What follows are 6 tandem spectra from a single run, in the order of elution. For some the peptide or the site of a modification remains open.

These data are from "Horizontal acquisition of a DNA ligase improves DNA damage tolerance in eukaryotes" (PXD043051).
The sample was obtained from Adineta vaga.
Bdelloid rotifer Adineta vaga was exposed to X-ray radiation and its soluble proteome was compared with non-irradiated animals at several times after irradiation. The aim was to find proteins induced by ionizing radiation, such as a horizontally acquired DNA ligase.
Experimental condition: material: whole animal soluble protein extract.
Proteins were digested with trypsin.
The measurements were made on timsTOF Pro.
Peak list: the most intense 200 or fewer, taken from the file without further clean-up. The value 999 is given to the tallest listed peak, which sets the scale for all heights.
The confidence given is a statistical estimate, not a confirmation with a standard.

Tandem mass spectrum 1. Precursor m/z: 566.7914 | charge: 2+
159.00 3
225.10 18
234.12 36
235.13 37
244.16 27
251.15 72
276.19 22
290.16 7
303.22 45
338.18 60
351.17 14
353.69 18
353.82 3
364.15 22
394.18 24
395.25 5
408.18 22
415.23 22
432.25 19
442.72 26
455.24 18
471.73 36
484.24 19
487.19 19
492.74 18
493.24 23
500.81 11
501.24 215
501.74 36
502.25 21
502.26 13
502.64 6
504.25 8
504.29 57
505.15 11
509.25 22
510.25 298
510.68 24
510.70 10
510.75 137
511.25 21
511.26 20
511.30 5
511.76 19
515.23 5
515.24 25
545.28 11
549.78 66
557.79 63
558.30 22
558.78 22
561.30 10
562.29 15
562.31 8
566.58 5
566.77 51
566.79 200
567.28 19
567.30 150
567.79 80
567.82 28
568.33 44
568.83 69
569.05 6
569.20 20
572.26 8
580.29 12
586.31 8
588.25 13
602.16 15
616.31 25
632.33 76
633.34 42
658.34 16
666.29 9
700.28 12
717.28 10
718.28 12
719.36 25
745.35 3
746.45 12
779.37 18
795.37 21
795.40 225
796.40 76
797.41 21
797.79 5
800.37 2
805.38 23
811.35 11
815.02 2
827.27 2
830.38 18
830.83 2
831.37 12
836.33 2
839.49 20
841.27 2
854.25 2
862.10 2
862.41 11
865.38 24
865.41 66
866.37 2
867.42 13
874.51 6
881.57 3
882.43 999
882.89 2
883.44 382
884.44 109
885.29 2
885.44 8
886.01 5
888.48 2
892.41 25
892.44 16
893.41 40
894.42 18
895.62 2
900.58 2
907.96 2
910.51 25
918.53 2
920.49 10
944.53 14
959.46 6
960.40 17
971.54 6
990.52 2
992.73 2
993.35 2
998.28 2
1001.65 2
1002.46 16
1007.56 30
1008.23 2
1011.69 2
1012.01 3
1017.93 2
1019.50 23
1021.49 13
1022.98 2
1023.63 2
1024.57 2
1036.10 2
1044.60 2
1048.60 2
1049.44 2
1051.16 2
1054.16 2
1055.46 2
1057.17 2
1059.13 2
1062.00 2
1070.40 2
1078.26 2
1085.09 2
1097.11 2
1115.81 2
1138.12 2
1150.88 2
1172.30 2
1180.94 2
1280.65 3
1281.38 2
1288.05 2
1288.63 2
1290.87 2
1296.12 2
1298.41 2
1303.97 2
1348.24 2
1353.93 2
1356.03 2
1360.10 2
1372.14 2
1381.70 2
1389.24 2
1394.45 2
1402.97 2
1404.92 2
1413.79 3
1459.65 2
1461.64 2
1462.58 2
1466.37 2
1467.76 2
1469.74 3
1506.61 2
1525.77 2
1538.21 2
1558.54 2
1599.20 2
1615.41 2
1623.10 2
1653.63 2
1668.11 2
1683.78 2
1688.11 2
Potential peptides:
1. LHSYAEEKR | probable
Modifications: none
Elemental formula: C49H77N15O16
Error: +0.9 ppm
Peaks accounted for: 225.10 HS internal, 251.15 b2, 303.22 y2, 338.18 b3, 351.17 b6(2+), 364.15 YAE internal, 415.23 y3-NH3, 432.25 y3, 501.24 b4, 502.25 b4 M+1, 510.25 y8(2+), 510.75 y8(2+) M+1, 511.25 y8(2+) M+2, 557.79 precursor-H2O(2+), 561.30 y4, 562.31 y4 M+1, 566.79 precursor(2+), 567.30 precursor(2+) M+1, 567.79 precursor(2+) M+2, 632.33 y5, 633.34 y5 M+1, 795.40 y6, 796.40 y6 M+1, 797.41 y6 M+2, 830.38 b7, 865.41 y7-NH3, 882.43 y7, 883.44 y7 M+1, 884.44 y7 M+2, 885.44 y7 M+3, 1002.46 y8-NH3, 1019.50 y8

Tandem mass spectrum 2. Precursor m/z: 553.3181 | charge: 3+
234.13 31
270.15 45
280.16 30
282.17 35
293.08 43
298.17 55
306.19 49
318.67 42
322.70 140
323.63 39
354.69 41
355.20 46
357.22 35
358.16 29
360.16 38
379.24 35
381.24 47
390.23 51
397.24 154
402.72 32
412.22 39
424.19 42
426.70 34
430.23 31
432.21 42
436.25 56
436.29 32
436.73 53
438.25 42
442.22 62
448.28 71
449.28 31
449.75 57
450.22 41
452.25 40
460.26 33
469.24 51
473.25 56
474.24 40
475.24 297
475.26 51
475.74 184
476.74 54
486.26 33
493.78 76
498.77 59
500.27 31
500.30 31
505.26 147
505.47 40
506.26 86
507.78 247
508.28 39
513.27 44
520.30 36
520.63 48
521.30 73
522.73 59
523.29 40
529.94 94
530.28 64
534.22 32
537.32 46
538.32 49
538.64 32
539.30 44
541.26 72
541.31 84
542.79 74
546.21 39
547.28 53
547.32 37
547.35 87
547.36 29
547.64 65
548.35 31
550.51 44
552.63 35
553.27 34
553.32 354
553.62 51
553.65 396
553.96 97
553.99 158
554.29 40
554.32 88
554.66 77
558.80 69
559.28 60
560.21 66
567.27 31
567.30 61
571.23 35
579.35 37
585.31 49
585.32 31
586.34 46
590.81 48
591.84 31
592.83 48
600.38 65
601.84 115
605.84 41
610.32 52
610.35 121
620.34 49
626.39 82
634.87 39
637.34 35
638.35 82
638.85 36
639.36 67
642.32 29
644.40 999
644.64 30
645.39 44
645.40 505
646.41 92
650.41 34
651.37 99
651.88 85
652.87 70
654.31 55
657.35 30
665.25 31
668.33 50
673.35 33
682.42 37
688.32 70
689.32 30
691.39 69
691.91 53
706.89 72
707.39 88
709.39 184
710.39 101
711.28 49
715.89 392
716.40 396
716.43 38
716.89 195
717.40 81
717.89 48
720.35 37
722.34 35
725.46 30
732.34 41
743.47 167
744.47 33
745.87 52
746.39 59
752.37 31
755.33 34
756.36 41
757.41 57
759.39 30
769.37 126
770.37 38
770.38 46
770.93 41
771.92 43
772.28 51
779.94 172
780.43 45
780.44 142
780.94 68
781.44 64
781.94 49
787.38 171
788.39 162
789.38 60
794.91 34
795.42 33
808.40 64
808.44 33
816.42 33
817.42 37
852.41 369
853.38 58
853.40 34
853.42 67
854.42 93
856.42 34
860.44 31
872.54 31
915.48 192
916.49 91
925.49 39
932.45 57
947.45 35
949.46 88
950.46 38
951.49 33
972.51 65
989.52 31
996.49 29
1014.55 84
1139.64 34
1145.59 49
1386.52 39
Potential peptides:
1. VKEVESDKVPVTVTK | likely
2. VKDIESDKVPVTVTK | unlikely
More than one peptide fits the precursor and some of the fragments.
Peaks accounted for (top candidate): 298.17 PVT internal, 322.70 y6(2+), 357.22 b3, 358.16 EVE internal, 397.24 VPVT internal, 430.23 SDKV internal, 436.29 y8(2+), 448.28 y4, 449.28 y4 M+1, 498.77 b9-H2O(2+), 507.78 b9(2+), 508.28 b9(2+) M+1, 520.30 y14(3+), 520.63 y14(3+) M+1, 537.32 y10(2+), 547.32 precursor-H2O(3+), 547.35 y5, 547.64 precursor-NH3(3+), 548.35 y5 M+1, 553.32 precursor(3+), 553.65 precursor(3+) M+1, 553.99 precursor(3+) M+2, 554.32 precursor(3+) M+3, 585.32 b5, 592.83 y11-H2O(2+), 601.84 y11(2+), 605.84 b11(2+), 626.39 y6-H2O, 644.40 y6, 645.40 y6 M+1, 646.41 y6 M+2, 651.37 y12(2+), 651.88 y12(2+) M+1, 706.89 y13-H2O(2+), 707.39 y13-H2O(2+) M+1, 715.89 y13(2+), 716.40 y13(2+) M+1, 716.89 y13(2+) M+2, 725.46 y7-H2O, 743.47 y7, 744.47 y7 M+1, 759.39 a7, 769.37 b7-H2O, 770.38 b7-H2O M+1, 770.93 y14-H2O(2+), 779.94 y14(2+), 780.44 y14(2+) M+1, 780.94 y14(2+) M+2, 781.44 y14(2+) M+3, 787.38 b7, 788.39 b7 M+1, 915.48 b8, 916.49 b8 M+1, 1014.55 b9

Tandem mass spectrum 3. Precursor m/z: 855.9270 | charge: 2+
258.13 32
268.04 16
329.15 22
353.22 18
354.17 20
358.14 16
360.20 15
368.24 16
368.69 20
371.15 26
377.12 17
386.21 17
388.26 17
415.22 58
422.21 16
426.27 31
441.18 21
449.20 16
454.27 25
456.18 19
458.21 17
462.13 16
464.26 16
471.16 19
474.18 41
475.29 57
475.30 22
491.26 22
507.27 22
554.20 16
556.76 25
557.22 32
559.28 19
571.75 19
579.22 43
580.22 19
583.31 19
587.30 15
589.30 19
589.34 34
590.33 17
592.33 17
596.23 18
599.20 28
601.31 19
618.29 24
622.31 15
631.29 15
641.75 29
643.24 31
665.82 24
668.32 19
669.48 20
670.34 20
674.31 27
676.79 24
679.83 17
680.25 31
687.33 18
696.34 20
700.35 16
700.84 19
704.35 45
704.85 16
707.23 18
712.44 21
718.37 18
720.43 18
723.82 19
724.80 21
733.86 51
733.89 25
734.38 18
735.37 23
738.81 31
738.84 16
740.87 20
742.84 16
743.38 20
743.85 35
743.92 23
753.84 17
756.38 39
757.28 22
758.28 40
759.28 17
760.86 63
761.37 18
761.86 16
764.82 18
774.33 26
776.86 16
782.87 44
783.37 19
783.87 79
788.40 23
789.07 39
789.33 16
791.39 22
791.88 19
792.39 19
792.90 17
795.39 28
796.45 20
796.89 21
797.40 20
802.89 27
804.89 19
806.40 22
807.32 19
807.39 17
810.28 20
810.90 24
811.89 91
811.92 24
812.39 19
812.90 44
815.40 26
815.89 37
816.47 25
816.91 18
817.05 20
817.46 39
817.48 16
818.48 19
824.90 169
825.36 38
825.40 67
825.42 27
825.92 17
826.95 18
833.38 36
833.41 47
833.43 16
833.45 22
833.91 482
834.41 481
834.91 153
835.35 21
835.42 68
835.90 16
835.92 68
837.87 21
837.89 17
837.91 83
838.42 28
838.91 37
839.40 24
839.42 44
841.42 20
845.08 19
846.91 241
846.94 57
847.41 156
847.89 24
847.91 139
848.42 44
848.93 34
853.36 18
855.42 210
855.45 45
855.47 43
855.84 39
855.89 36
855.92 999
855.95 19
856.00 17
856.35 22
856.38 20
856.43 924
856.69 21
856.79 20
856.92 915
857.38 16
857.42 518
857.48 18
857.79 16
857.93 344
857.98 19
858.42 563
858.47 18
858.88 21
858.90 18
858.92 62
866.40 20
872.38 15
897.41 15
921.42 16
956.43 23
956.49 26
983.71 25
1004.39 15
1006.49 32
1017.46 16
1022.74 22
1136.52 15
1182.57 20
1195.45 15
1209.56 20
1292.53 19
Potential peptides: no peptide assigned

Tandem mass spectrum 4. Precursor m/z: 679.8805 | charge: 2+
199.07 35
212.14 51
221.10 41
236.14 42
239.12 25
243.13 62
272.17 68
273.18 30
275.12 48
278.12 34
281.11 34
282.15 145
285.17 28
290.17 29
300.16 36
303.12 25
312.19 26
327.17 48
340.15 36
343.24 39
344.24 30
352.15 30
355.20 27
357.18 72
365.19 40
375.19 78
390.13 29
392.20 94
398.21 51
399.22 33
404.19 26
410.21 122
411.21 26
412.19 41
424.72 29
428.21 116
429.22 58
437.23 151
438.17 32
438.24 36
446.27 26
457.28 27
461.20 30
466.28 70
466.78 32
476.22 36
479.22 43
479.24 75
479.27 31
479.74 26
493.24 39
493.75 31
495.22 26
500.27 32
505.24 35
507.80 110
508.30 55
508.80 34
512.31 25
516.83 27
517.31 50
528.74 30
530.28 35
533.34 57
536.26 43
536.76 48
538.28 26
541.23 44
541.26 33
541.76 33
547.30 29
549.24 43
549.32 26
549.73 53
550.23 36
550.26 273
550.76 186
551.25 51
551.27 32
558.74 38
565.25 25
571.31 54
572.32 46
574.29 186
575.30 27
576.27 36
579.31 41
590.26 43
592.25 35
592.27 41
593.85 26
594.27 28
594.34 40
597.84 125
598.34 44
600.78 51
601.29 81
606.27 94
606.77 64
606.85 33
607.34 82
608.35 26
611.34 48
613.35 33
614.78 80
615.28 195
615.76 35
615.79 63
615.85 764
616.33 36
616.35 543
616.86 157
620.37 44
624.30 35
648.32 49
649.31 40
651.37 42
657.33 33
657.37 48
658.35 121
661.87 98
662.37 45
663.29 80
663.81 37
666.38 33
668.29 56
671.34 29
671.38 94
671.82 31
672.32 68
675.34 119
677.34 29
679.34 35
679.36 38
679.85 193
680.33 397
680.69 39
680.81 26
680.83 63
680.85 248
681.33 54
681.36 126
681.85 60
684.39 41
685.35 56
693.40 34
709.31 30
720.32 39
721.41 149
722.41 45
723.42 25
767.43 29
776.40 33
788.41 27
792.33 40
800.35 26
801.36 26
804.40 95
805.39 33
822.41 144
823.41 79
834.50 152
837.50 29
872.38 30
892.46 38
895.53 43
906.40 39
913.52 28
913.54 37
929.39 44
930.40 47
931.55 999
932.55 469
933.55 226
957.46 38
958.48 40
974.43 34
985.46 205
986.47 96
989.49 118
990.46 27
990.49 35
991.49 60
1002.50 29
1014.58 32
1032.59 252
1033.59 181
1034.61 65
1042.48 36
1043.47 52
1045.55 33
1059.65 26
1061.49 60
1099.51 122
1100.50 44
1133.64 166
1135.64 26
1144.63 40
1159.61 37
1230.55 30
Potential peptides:
1. GAPTTPLTSIATTK | confident
Modifications: none
Elemental formula: C59H103N15O21
Error: +0.8 ppm
Peaks accounted for: 312.19 TPL internal, 327.17 b4, 399.22 PLTS internal, 410.21 b5-H2O, 411.21 b5-H2O M+1, 428.21 b5, 429.22 b5 M+1, 466.28 y9(2+), 466.78 y9(2+) M+1, 507.80 y10-H2O(2+), 508.30 y10-H2O(2+) M+1, 512.31 PLTSI internal, 533.34 y5, 606.85 y12-H2O(2+), 607.34 y12-NH3(2+), 611.34 PTTPLT internal, 615.85 y12(2+), 616.35 y12(2+) M+1, 616.86 y12(2+) M+2, 620.37 y6, 651.37 y13(2+), 721.41 y7, 722.41 y7 M+1, 723.42 y7 M+2, 834.50 y8, 913.54 y9-H2O, 931.55 y9, 932.55 y9 M+1, 933.55 y9 M+2, 1014.58 y10-H2O, 1032.59 y10, 1033.59 y10 M+1, 1133.64 y11

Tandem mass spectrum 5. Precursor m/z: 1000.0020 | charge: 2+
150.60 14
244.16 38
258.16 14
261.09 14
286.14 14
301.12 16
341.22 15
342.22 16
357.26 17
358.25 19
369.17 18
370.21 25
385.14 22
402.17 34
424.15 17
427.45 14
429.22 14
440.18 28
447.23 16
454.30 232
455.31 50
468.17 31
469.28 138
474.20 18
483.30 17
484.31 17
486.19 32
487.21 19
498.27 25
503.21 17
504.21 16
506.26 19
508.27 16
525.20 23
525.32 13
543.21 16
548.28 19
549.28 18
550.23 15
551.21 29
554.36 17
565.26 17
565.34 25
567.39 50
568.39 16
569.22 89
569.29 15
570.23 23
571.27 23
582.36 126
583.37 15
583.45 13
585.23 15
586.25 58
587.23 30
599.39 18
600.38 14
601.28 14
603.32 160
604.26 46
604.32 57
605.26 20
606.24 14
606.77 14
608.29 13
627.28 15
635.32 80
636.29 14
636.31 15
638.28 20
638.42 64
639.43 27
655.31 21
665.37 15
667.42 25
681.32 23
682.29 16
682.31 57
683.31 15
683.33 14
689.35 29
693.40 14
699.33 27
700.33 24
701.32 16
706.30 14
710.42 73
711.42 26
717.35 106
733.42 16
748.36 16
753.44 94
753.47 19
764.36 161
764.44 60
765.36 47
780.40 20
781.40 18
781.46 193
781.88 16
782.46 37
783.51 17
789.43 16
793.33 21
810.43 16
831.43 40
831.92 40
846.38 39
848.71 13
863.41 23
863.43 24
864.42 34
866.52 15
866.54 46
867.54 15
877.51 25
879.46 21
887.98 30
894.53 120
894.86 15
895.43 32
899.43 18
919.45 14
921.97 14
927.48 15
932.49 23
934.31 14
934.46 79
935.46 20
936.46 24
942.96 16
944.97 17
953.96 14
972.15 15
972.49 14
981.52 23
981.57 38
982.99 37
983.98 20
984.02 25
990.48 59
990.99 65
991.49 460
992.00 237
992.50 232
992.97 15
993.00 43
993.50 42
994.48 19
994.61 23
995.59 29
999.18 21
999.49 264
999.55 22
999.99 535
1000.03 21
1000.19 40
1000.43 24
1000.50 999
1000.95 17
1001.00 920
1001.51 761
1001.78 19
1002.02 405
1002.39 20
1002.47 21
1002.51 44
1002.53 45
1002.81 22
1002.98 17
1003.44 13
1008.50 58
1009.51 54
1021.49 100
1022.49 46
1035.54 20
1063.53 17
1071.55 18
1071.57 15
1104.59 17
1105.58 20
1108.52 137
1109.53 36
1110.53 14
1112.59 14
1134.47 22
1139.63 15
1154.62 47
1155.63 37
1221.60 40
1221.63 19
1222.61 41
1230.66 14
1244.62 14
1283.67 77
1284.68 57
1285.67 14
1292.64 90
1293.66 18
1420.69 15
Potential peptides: none found

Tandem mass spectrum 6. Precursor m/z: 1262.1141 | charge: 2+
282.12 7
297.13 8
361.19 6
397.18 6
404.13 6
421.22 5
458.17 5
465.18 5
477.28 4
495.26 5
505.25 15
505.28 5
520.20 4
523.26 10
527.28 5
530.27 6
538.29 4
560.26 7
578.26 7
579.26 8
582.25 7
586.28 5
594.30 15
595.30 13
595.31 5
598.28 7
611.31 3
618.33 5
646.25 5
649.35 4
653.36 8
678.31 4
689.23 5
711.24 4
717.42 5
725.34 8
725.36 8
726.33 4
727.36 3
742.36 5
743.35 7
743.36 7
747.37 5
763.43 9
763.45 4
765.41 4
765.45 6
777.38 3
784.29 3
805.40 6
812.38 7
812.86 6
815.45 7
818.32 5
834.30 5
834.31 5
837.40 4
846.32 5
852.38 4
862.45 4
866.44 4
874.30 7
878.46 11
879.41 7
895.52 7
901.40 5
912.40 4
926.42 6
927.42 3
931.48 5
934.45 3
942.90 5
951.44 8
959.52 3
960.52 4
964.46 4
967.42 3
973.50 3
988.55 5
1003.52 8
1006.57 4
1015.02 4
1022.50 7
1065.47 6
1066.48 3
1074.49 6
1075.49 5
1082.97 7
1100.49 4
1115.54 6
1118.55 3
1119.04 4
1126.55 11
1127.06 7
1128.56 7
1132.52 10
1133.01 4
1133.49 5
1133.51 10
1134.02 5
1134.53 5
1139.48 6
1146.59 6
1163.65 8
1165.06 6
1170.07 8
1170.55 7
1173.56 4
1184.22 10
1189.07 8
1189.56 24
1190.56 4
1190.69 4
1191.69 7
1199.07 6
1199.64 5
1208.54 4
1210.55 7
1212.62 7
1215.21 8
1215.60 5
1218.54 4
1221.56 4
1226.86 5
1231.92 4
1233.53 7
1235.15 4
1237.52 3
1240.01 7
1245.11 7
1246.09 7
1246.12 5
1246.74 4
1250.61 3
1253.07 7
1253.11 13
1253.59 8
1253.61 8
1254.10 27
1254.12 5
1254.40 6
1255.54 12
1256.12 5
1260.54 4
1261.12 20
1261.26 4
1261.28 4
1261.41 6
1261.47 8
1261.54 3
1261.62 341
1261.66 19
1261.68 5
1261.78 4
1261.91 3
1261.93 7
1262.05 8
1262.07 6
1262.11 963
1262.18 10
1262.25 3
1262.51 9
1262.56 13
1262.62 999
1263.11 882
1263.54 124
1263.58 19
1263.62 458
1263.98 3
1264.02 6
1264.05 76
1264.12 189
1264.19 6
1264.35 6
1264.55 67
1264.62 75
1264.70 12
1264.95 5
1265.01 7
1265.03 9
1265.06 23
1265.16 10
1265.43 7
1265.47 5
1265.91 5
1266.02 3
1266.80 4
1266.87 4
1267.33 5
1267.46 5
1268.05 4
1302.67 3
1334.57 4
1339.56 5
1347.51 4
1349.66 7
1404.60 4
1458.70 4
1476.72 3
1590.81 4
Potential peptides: unknown